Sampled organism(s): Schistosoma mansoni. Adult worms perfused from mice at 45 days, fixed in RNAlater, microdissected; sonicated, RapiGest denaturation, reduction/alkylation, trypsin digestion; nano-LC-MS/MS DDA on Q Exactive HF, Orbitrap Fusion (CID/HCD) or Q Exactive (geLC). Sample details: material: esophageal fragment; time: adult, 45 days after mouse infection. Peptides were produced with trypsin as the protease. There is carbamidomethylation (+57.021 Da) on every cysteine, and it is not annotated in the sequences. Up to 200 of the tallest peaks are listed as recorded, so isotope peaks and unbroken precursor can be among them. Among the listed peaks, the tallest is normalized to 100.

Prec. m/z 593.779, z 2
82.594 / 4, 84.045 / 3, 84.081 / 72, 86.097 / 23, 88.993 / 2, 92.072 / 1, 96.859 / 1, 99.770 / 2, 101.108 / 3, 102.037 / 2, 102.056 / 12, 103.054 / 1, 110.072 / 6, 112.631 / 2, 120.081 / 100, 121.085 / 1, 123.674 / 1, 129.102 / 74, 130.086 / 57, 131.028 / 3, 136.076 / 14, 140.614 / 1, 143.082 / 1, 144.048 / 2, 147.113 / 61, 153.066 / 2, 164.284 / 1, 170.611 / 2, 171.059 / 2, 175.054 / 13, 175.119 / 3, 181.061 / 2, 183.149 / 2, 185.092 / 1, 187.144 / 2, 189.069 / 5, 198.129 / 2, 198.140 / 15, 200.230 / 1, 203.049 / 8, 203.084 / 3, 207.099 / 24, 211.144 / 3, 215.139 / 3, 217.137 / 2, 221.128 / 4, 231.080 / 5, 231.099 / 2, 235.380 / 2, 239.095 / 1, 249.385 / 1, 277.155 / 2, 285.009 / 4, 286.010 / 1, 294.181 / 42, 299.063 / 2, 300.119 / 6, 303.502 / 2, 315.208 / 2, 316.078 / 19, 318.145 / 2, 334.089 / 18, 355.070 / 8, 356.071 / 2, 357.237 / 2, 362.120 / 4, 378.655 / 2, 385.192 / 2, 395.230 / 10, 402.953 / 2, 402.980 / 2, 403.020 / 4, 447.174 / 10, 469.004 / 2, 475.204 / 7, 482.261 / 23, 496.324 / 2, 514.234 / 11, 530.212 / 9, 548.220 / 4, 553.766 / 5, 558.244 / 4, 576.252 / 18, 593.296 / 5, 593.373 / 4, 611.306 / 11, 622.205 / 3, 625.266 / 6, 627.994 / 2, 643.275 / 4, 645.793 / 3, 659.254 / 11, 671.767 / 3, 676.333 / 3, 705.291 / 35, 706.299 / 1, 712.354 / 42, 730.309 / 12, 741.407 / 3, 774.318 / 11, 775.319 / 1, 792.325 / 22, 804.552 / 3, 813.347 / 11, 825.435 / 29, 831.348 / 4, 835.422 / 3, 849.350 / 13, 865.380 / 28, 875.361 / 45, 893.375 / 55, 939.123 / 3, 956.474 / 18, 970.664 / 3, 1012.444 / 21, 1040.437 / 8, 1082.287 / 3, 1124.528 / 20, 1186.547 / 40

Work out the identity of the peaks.
84.045 (immonium E-H2O), 84.081 (immonium K-NH3), 86.097 (immonium L/I), 101.108 (immonium K), 102.056 (immonium E), 120.081 (immonium F), 121.085 (immonium F iso1), 129.102 (y1-H2O), 130.086 (y1-NH3), 147.113 (y1), 187.144 (internal LT-CO), 203.084 (a2), 215.139 (internal LT), 231.080 (b2), 231.099 (internal TE), 277.155 (y2-NH3), 294.181 (y2), 362.120 (b3), 395.230 (y3), 475.204 (b4), 482.261 (y4), 558.244 (b5-H2O), 576.252 (b5), 611.306 (y5), 705.291 (b6), 706.299 (b6 iso1), 712.354 (y6), 774.318 (b7-H2O), 775.319 (b7-H2O iso1), 792.325 (b7), 825.435 (y7), 865.380 (a8), 875.361 (b8-H2O), 893.375 (b8), 956.474 (y8), 1012.444 (a9), 1040.437 (b9), 1186.547 (precursor)

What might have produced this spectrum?
1) M[Oxidation]T[Dehydrated]MLTESTFK, strong, 90%

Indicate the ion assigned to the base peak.
At m/z 120.081 the ion is immonium F, which denotes the immonium ion of phenylalanine.